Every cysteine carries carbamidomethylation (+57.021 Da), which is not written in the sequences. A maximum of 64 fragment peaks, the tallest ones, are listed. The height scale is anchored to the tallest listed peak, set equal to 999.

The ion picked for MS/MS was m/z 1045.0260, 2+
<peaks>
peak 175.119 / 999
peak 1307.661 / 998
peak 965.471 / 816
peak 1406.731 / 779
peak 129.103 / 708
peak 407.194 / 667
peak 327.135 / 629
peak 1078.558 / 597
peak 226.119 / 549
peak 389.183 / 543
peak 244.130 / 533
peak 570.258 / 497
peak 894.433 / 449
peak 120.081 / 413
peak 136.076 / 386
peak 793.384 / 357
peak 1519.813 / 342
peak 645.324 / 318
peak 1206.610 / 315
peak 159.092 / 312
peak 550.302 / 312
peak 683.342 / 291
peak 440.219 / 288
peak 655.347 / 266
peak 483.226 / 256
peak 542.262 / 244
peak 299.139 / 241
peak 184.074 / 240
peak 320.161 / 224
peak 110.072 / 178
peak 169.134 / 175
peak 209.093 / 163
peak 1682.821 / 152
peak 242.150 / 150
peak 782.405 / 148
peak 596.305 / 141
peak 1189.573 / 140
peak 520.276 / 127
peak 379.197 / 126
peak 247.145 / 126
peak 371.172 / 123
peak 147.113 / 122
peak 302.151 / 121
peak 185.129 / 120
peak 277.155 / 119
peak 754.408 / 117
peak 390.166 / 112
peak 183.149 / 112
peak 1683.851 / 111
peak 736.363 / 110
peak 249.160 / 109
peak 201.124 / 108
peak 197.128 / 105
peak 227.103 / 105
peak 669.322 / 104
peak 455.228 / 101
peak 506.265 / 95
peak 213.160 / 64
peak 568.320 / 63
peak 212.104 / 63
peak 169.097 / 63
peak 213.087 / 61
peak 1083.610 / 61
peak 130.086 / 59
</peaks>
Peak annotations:
m/z 175.12: y1+ +R
m/z 550.30: y4+ +LFD
m/z 736.36: y6+ +GE
m/z 793.38: y7+ +G
m/z 894.43: y8+ +T
m/z 965.47: y9+ +A
m/z 1078.56: y10+ +L
m/z 1206.61: y11+ +Q
m/z 1307.66: y12+ +T
m/z 1406.73: y13+ +V
m/z 1519.81: y14+ +I
m/z 244.13: b2+ +DK
m/z 407.19: b3+ +Y
m/z 570.26: b4+ +Y
m/z 683.34: b5+ +I
m/z 782.41: b6+ +V
m/z 645.32: y12-H2O++
m/z 226.12: b2-H2O+
m/z 227.10: b2-NH3+
m/z 389.18: b3-H2O+
m/z 390.17: b3-NH3+
m/z 379.20: a3+
m/z 542.26: a4+
m/z 655.35: a5+
m/z 185.13: internal LA
m/z 201.12: internal VT
m/z 213.16: internal IV
m/z 242.15: internal QL
m/z 249.16: internal YI-CO
m/z 277.16: internal YI
m/z 299.14: internal YY-CO
m/z 327.14: internal YY
m/z 440.22: internal YYI
m/z 455.23: internal KYY
m/z 120.08: imm(F)
m/z 136.08: imm(Y)
Sequences that fit:
- DKYYIVTQLATGGELFDR: 90%
Mods: none; Explained intensity: 75%; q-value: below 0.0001; Neutral mass: 2088.037 Da; Order not shown by the fragments: D1-K2, G13-E14, L15-D17

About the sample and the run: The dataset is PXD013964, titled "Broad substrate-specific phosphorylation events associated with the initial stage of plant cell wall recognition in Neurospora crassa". The sample was obtained from Neurospora crassa. The sample: strain: FGSC 2489; genotype: wild type; medium: Vogel's salts, pre-grown on 2% sucrose; treatment: D-xylose; dose: 2 mM; time: 2 minute. The proteins were cleaved with trypsin. What were the spectra measured on? Q Exactive.